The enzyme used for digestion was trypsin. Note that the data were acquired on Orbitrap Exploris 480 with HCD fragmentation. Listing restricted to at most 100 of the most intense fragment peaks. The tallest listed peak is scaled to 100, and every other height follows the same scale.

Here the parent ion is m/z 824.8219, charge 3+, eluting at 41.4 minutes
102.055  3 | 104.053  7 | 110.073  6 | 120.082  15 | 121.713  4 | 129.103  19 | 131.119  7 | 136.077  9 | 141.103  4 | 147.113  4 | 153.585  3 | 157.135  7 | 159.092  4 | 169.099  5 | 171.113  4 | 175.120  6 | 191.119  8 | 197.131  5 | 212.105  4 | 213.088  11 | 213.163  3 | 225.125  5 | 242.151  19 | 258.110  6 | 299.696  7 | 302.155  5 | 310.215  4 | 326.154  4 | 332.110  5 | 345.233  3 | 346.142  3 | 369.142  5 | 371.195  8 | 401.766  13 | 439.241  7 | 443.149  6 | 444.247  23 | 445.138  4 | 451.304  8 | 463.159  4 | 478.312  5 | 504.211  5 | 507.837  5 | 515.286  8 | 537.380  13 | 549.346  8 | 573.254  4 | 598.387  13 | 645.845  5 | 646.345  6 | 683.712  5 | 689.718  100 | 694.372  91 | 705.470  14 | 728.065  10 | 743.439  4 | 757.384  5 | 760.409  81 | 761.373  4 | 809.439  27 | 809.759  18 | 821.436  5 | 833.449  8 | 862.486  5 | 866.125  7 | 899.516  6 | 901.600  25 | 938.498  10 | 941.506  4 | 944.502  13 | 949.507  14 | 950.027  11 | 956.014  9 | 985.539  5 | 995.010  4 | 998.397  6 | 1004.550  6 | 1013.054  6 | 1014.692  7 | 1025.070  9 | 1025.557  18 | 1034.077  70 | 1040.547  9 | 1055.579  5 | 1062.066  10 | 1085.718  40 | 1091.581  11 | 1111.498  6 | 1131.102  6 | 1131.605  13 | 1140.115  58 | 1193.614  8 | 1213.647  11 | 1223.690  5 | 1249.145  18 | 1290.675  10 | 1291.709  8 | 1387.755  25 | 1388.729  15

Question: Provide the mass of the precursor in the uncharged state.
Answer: Take the m/z, subtract 1.00728, multiply what remains by 3, and you get 2471.444 Da.

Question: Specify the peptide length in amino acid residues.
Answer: 24 residues.

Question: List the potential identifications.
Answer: KPVVIPAPVLAPPMISYALAPAEK 0.99

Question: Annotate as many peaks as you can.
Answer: 102.055 E immonium | 104.053 M immonium | 129.103 y1-H2O | 136.077 Y immonium | 147.113 y1 | 310.215 int. VIP | 326.154 int. PPM | 401.766 b8++ | 439.241 int. PPMI | 444.247 y4 | 451.304 b9++ | 507.837 b10++ | 515.286 y5 | 537.380 b5 | 549.346 int. PAPVLA | 645.845 y12++ | 646.345 y12++ M+1 | 694.372 y13++ | 705.470 b7 | 901.600 b9 | 949.507 y9 | 1025.070 y20++ | 1085.718 b11 | 1290.675 y12 | 1387.755 y13

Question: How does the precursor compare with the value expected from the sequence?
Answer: Calc. m/z 824.8148, error +8.6 ppm.